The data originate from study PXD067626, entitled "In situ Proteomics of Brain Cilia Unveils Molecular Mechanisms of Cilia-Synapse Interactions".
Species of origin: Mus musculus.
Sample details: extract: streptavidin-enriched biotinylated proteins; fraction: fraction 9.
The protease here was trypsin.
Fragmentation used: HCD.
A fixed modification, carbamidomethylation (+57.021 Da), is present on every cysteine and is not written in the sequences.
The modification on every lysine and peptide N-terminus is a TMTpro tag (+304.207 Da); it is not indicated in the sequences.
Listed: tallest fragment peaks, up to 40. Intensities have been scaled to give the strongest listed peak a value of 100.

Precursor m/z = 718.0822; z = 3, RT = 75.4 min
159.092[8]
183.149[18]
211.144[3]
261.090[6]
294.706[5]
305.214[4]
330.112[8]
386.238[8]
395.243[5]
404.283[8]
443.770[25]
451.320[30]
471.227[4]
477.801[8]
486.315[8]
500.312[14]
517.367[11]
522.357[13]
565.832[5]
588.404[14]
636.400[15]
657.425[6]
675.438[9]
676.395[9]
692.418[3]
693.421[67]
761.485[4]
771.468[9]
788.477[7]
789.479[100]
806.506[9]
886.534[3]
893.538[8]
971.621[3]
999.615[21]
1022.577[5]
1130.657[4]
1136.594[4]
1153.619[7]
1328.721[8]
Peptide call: VLASNPIMESIGNAK 99%
Precursor mass error: +1.3 ppm | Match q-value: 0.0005 | Taxon: Mus musculus
Identified fragments:
internal PI-CO: 183.149
internal PI: 211.144
internal ME: 261.090
intact tag: 305.214
y5-NH3++: 395.243
b1: 404.283
y1: 451.320
internal PIME: 471.227
b2: 517.367
y2: 522.357
b3: 588.404
y3: 636.400
b4-H2O: 657.425
b4: 675.438
y4-NH3: 676.395
y4: 693.421
a5: 761.485
b5-H2O: 771.468
b5: 789.479
y5: 806.506
b6: 886.534
y6: 893.538
a7: 971.621
b7: 999.615
y7: 1022.577
b8: 1130.657
y8-NH3: 1136.594
y8: 1153.619
b10-H2O: 1328.721